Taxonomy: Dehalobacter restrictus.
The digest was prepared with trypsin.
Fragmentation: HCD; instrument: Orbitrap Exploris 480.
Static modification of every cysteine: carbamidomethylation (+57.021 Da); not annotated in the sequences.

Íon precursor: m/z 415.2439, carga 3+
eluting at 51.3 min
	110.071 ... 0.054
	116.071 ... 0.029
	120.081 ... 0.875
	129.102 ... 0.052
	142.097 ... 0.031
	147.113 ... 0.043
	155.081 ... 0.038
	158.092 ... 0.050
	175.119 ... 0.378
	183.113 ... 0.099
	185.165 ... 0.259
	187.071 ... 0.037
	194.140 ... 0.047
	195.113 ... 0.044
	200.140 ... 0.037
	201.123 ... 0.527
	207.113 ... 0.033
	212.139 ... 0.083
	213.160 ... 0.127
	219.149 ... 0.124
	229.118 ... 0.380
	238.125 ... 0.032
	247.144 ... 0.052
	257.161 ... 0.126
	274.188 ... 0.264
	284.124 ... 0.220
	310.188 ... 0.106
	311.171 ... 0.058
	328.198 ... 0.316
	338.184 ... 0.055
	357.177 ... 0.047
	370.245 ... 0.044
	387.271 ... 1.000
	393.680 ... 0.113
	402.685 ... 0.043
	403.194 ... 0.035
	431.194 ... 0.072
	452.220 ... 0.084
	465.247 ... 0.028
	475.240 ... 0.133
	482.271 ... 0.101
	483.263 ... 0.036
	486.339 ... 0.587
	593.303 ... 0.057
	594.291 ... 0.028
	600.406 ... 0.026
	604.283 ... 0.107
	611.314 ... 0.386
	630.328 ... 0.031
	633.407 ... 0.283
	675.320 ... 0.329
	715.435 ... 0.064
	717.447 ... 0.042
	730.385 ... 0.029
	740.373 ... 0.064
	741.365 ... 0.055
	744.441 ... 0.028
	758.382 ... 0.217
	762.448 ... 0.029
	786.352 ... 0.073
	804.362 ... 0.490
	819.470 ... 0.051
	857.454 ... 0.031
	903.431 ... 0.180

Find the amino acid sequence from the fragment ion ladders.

The neutral mass of the precursor (m/z 415.2439, 3+) is 1242.710 Da.

y series, C-terminal end first, starting from the mass of water plus a proton (19.018):
y1 175.119: +156.101 = R
y2 274.188: +99.069 = V
y3 387.271: +113.083 = L/I
y4 486.339: +99.068 = V
y5 633.407: +147.068 = F
y6 762.448: +129.041 = E
y7 819.470: +57.022 = G
Subtract the last y ion from the whole peptide (MH+): 424.25 = an open gap

The b-ion series, read from the N-terminus, with a start of 1.007 (one proton):
b2 200.140: +199.133 = a gap (could be A + K, in either order)
b3 328.198: +128.058 = Q
b5 482.271: +154.073 = a gap (could be G + P, in either order)
b6 611.314: +129.043 = E
b7 758.382: +147.068 = F
b8 857.454: +99.072 = V
Step from the final b ion to the whole peptide (MH+ - H2O): 368.25 = an open gap

Between the cleavages of b 328.198 and y 819.470, by the precursor mass: 97.06 = P

Together the steps give [199.133]QPGEFVLVR, with each open stretch written as its mass. Each L may be isoleucine.

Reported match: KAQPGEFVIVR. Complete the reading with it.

- KA: calculated 199.132, observed 199.133
The peptide's calculated mass is 1242.708 Da.

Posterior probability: 0.99
Assignments: {"120.08": "F immonium", "155.08": "int. PG", "158.09": "y_1-NH3", "175.12": "y_1", "183.11": "b_2-NH3", "185.17": "int. VI-CO", "187.07": "int. GE", "194.14": "y_3^2+", "200.14": "b_2", "213.16": "int. VI", "219.15": "int. FV-CO", "247.14": "int. FV", "257.16": "y_2-NH3", "274.19": "y_2", "284.12": "int. PGE", "310.19": "b_3-H2O", "311.17": "b_3-NH3", "328.20": "b_3", "370.25": "y_3-NH3", "387.27": "y_3", "431.19": "int. PGEF", "465.25": "b_5-NH3", "482.27": "b_5", "486.34": "y_4", "593.30": "b_6-H2O", "594.29": "b_6-NH3", "611.31": "b_6", "633.41": "y_5", "730.39": "a_7", "740.37": "b_7-H2O", "744.44": "y_6-H2O", "758.38": "b_7", "762.45": "y_6", "819.47": "y_7", "857.45": "b_8"}
Likely co-fragmented peptide: IDLVEAEHYR/3 at m/z 415.55, with b_2 229.12, y_2 338.18, y_3 475.24, y_4 604.28, y_5 675.32, y_6 804.36, y_7 903.43